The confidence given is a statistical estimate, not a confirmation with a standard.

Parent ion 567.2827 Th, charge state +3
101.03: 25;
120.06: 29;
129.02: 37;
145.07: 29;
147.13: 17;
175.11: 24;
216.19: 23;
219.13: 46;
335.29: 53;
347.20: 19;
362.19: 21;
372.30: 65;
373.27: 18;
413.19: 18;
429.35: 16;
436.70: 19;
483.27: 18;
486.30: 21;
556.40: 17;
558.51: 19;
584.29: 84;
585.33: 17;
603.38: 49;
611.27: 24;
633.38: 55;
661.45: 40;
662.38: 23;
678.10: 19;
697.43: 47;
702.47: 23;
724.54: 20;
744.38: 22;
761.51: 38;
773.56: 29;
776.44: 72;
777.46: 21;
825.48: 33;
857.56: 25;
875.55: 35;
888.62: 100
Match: AHVM[+15.9949]EIQVN[+0.9840]GGSIAEK, 0.85
PTMs: oxidation on M4 and deamidation on N9
Formula: C71H118N20O26S
Monoisotopic mass: 1698.8247 Da
Backbone bonds with an ion: 7 of 15
Organism: Toxoplasma gondii
Observed mass: 1698.826 Da
Assignments: 147.13 -> y1 +K, 347.20 -> y3 +AE, 661.45 -> y7, 776.44 -> y8 +N[+0.9840], 875.55 -> y9 +V, 584.29 -> b5, 697.43 -> b6 +I, 825.48 -> b7 +Q, 413.19 -> b7^2+, 857.56 -> y9-18, 429.35 -> y9-18^2+, 585.33 -> b5 M+1

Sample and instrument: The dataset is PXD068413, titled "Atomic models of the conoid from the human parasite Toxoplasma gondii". The material is from Toxoplasma gondii. Proteolysis: trypsin. The instrument in this experiment was Orbitrap Eclipse. MS2 resolution: low (0.5 m/z tolerance).